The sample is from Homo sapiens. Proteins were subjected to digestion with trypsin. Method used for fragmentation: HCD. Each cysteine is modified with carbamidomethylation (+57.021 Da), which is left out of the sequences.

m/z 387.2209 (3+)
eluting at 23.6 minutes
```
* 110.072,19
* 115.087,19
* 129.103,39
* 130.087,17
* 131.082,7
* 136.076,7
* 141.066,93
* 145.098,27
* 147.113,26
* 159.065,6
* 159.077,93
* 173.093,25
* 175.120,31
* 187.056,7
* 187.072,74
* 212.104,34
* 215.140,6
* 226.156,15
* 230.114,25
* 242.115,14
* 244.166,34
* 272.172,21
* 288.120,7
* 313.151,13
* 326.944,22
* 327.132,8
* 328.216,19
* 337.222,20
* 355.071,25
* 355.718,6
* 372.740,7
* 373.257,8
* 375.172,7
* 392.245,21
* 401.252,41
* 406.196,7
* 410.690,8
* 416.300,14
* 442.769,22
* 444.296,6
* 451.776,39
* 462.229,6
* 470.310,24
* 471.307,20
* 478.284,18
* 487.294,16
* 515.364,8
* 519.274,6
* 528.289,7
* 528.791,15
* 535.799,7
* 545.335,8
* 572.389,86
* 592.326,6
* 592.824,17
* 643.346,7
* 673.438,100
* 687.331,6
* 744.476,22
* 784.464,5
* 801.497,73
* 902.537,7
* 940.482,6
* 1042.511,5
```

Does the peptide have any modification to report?
No modification to report.

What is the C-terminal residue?
Lysine, i.e. K.

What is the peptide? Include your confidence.
ADATGATGVRLK
How sure: very high

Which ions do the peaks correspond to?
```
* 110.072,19 [?]
* 115.087,19 [?]
* 129.103,39 [y1-H2O]
* 130.087,17 [y1-NH3]
* 131.082,7 [?]
* 136.076,7 [?]
* 141.066,93 [?]
* 145.098,27 [internal AT-CO]
* 147.113,26 [y1]
* 159.065,6 [?]
* 159.077,93 [a2]
* 173.093,25 [internal AT]
* 175.120,31 [?]
* 187.056,7 [?]
* 187.072,74 [b2]
* 212.104,34 [?]
* 215.140,6 [?]
* 226.156,15 [?]
* 230.114,25 [a3]
* 242.115,14 [?]
* 244.166,34 [?]
* 272.172,21 [?]
* 288.120,7 [internal DAT]
* 313.151,13 [?]
* 326.944,22 [?]
* 327.132,8 [?]
* 328.216,19 [y6-H2O²⁺]
* 337.222,20 [y6²⁺]
* 355.071,25 [?]
* 355.718,6 [?]
* 372.740,7 [y7²⁺]
* 373.257,8 [?]
* 375.172,7 [?]
* 392.245,21 [y8-H2O²⁺]
* 401.252,41 [y8²⁺]
* 406.196,7 [?]
* 410.690,8 [?]
* 416.300,14 [y3]
* 442.769,22 [y9-H2O²⁺]
* 444.296,6 [?]
* 451.776,39 [y9²⁺]
* 462.229,6 [?]
* 470.310,24 [?]
* 471.307,20 [?]
* 478.284,18 [y10-H2O²⁺]
* 487.294,16 [y10²⁺]
* 515.364,8 [y4]
* 519.274,6 [?]
* 528.289,7 [?]
* 528.791,15 [?]
* 535.799,7 [y11-H2O²⁺]
* 545.335,8 [?]
* 572.389,86 [y5]
* 592.326,6 [?]
* 592.824,17 [?]
* 643.346,7 [?]
* 673.438,100 [y6]
* 687.331,6 [?]
* 744.476,22 [y7]
* 784.464,5 [y8-NH3]
* 801.497,73 [y8]
* 902.537,7 [y9]
* 940.482,6 [?]
* 1042.511,5 [?]
```

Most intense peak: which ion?
That's y6 at m/z 673.438, in other words the last 6 residues (TGVRLK), charge 1+.

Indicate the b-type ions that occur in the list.
b2.